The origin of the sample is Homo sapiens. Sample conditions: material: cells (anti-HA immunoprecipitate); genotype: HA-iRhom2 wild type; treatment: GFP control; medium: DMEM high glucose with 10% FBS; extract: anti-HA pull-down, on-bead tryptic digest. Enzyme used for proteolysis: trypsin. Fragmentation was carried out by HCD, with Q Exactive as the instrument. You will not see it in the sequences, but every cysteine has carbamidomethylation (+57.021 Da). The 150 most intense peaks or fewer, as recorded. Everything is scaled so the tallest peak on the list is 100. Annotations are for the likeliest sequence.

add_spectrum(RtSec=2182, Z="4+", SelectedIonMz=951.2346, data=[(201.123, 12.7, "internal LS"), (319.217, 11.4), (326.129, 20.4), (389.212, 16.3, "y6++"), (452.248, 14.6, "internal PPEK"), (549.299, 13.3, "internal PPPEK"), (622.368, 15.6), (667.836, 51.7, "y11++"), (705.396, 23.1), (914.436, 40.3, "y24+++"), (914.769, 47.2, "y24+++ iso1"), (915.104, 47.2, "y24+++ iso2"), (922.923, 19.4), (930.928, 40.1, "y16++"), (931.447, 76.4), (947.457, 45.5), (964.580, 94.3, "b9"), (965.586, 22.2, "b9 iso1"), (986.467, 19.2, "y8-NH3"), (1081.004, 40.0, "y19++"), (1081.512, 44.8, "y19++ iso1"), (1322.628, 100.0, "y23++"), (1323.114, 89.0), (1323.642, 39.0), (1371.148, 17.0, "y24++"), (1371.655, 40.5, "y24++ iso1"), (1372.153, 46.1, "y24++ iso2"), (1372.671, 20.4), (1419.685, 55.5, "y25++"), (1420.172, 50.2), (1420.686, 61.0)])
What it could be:
#1 KPPNLSITIPPPEKETQAPGEQDSMLPEGFQNRR (60%)
Precursor neutral mass: 3800.909 Da